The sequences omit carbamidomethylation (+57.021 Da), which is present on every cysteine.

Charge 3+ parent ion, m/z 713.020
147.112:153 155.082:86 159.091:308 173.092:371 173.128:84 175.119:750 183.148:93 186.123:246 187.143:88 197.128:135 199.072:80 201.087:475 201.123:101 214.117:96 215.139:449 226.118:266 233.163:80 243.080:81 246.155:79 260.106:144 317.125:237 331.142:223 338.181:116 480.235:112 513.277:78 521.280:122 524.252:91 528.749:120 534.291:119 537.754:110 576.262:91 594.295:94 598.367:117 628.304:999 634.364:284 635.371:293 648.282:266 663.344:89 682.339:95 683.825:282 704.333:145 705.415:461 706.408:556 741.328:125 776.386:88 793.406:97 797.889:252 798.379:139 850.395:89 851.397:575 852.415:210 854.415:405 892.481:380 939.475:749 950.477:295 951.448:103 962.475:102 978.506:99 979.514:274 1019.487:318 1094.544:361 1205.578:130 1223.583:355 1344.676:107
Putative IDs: {"VCGLLLDGHSLVFQNTGER, carrying a sodium ion in place of a proton (+21.982 Da) at an undetermined site": "fairly confident, 90%"}
From protein: Reelin (DPMN_131701, A0A9D4FR46) | Position in protein: 1016-1034 | Neutral mass: 2136.038 Da
Peaks accounted for:
147.112 153 none
155.082 86 none
159.091 308 none
173.092 371 none
173.128 84 none
175.119 750 y1
183.148 93 none
186.123 246 none
187.143 88 none
197.128 135 none
199.072 80 none
201.087 475 none
201.123 101 none
214.117 96 none
215.139 449 none
226.118 266 none
233.163 80 none
243.080 81 none
246.155 79 none
260.106 144 b2
317.125 237 b3
331.142 223 internal CGL
338.181 116 internal HSL
480.235 112 none
513.277 78 none
521.280 122 none
524.252 91 none
528.749 120 b10-H2O^2
534.291 119 none
537.754 110 b10^2
576.262 91 none
594.295 94 b11^2
598.367 117 none
628.304 999 none
634.364 284 none
635.371 293 none
648.282 266 none
663.344 89 none
682.339 95 none
683.825 282 none
704.333 145 y6
705.415 461 none
706.408 556 none
741.328 125 y13^2
776.386 88 none
793.406 97 none
797.889 252 y14^2
798.379 139 none
850.395 89 b8
851.397 575 y7
852.415 210 none
854.415 405 y15^2
892.481 380 none
939.475 749 y17^2
950.477 295 y8
951.448 103 none
962.475 102 none
978.506 99 none
979.514 274 none
1019.487 318 y18^2
1094.544 361 none
1205.578 130 none
1223.583 355 none
1344.676 107 y12

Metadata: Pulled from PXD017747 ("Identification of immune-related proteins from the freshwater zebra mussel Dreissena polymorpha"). The sample originates from Dreissena polymorpha. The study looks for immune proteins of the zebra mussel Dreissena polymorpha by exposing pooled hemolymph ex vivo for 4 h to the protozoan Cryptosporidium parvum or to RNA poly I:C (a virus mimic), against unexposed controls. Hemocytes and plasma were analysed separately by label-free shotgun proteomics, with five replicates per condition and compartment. The sample was digested using trypsin. Source instrument: Q Exactive HF.